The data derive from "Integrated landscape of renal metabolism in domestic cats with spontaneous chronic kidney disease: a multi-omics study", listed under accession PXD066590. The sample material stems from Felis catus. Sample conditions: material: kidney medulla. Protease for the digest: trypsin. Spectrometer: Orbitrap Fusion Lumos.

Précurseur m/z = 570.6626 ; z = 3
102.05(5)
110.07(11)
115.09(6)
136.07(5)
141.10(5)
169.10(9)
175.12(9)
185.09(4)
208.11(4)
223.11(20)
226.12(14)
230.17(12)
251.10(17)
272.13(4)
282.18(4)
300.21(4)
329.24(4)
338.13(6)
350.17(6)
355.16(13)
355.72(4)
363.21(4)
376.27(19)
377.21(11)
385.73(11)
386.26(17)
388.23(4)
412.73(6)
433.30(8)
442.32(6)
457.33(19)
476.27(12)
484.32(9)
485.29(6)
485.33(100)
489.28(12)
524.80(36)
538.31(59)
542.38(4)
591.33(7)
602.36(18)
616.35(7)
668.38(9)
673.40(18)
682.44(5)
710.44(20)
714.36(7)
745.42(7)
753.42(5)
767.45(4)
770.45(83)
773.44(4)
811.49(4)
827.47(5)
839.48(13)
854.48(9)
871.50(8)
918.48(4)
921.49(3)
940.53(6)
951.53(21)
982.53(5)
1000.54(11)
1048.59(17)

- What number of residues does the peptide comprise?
  14 residues in total.

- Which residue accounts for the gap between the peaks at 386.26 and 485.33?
  Between the peaks lies a gap of 99.07, matching valine (V), for which the residue mass is 99.07.

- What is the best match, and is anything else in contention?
  (+229.16)-VGVPQETPALTVNR [confident]

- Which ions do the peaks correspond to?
  imm. E = 102.05; PA-CO internal = 141.10; PA internal = 169.10; y1 = 175.12; PQ internal = 226.12; cleaved tag = 230.17; y2-NH3 = 272.13; PAL internal = 282.18; b1 = 329.24; PQE internal = 355.16; y7^2 = 385.73; b2 = 386.26; y3 = 388.23; a3 = 457.33; b3 = 485.33; y4 = 489.28; y5 = 602.36; y6 = 673.40; a5 = 682.44; b5 = 710.44; y7-NH3 = 753.42; y7 = 770.45; a6 = 811.49; b6 = 839.48; y8 = 871.50; b7 = 940.53; y9-H2O = 982.53; y9 = 1000.54

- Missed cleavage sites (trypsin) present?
  No.